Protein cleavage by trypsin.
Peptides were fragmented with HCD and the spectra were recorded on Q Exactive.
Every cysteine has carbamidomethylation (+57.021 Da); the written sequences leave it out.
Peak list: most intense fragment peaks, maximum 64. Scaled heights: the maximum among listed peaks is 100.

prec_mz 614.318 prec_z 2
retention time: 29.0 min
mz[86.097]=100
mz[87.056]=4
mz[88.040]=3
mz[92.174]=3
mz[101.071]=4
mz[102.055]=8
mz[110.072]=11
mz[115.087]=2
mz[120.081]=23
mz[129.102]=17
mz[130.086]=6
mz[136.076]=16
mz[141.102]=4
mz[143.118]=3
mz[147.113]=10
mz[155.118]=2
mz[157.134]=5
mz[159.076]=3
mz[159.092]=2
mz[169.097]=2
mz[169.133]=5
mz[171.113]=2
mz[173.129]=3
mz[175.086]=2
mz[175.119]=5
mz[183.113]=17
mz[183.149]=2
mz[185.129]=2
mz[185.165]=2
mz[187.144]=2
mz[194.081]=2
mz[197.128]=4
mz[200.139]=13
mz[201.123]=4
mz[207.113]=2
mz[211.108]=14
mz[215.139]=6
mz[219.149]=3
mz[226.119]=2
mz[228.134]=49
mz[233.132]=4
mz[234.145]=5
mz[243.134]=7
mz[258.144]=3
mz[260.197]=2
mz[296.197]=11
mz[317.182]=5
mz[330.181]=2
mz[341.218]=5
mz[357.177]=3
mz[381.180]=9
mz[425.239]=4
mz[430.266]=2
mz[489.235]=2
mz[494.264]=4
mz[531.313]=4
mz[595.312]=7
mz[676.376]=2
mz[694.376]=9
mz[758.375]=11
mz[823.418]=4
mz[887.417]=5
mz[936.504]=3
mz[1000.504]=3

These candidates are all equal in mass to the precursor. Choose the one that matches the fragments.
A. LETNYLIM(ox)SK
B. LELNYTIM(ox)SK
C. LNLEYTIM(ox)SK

C: LNLEYTIM(ox)SK. Looking at matched b and y ions, we get 5 for A, 7 for B and 10 for C.

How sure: 99%
Identified fragments: 147.113 -> y1, 234.145 -> y2, 381.180 -> y3, 494.264 -> y4, 595.312 -> y5, 758.375 -> y6, 887.417 -> y7, 1000.504 -> y8, 228.134 -> b2, 341.218 -> b3, 129.102 -> y1-H2O, 130.086 -> y1-NH3, 317.182 -> y3-CH4SO, 430.266 -> y4-CH4SO, 531.313 -> y5-CH4SO, 694.376 -> y6-CH4SO, 823.418 -> y7-CH4SO, 936.504 -> y8-CH4SO, 211.108 -> b2-NH3, 200.139 -> a2, 187.144 -> int. TI-CO, 197.128 -> int. TI-H2O, 215.139 -> int. TI, 243.134 -> int. LE, 357.177 -> int. NLE, 86.097 -> L/I immonium, 87.056 -> N immonium, 102.055 -> E immonium, 136.076 -> Y immonium